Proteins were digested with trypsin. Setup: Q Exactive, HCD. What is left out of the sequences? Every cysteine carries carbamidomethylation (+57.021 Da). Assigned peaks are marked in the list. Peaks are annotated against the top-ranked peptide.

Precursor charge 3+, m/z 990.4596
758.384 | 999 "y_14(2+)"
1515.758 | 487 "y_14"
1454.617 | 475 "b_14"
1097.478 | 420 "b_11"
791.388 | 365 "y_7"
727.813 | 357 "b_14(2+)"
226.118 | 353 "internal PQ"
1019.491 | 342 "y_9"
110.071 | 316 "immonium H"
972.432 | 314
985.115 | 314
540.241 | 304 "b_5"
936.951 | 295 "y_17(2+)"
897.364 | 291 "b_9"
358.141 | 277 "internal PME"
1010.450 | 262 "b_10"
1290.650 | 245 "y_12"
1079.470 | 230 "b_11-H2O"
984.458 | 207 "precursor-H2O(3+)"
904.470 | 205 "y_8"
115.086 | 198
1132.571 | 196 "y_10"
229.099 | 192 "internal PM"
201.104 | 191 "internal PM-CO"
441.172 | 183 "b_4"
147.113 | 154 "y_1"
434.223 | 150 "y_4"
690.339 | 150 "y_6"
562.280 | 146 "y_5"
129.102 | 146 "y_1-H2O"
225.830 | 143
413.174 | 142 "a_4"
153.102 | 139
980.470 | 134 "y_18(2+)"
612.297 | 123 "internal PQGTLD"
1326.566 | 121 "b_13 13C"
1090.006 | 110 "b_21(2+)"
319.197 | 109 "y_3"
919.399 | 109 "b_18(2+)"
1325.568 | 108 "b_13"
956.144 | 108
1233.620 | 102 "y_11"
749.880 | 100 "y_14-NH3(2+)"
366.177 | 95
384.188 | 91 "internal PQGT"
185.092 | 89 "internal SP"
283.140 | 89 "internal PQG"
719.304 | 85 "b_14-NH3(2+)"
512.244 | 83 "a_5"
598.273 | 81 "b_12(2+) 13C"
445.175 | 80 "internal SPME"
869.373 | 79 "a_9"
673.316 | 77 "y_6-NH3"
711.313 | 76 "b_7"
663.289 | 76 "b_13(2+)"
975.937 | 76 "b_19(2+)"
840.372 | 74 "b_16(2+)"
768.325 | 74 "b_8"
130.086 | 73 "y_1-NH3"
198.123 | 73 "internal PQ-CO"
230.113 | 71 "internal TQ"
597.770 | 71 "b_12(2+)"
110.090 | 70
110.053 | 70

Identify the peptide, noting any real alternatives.
TSN(deam)HVGNGEISPMEPQGTLDITQQDTAK
Est. probability: 0.95